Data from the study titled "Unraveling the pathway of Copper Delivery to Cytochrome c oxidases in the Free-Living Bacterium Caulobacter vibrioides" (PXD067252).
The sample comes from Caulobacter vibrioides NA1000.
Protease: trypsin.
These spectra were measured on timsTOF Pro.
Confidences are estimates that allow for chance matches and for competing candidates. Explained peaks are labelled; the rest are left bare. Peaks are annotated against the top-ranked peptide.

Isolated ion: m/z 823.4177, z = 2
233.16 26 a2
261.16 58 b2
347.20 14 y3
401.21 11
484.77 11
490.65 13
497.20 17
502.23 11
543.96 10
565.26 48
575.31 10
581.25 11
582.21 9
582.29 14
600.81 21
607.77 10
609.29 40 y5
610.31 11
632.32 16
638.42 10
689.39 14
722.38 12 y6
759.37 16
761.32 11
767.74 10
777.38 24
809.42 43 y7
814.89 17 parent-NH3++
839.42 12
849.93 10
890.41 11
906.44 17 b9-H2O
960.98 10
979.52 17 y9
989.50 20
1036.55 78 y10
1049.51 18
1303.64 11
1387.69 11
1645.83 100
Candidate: FLADYGGLSLFDATR
Confidence: confident, 99%
Runners-up: none found
Modified residues: none | Chemical formula: C76H112N18O23 | Theoretical neutral mass: 1644.8148 Da | Mass error: +3.7 ppm | Matched intensity: 39% | Backbone bonds with an ion: 7 of 14 | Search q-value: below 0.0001 | Protein: Secreted protease sapA (sapA, A0A0H3C6K3) | Neutral mass: 1644.821 Da | Residues whose order the peaks leave open: F1-L2, A3-Y5, G7-L8, F11-D12, A13-R15